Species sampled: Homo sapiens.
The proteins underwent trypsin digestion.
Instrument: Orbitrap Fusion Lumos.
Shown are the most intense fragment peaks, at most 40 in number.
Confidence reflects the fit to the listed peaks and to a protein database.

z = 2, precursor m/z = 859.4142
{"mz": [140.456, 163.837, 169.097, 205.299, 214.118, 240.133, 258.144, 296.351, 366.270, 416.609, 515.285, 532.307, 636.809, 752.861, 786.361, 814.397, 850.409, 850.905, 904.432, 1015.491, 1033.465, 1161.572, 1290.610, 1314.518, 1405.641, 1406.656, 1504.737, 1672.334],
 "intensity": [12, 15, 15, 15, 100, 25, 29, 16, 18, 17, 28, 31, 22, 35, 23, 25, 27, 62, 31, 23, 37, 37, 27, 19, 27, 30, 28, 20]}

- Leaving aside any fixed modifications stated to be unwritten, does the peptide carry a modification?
  No modifications to list.

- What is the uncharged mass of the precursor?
  By the relation M = (m/z − 1.00728) × 2, M is 1716.814 Da.

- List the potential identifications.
  - VNVDEKEEQDQKEK | 0.99

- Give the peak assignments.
  214.118 -> b2+; 258.144 -> y2-H2O+; 515.285 -> y4-NH3+; 532.307 -> y4+; 636.809 -> y10-H2O++; 752.861 -> y12++; 786.361 -> b13++; 814.397 -> b7+; 850.409 -> parent-H2O++; 850.905 -> parent-NH3++; 904.432 -> y7+; 1033.465 -> y8+; 1161.572 -> y9+; 1290.610 -> y10+; 1405.641 -> y11+; 1406.656 -> y11+ 13C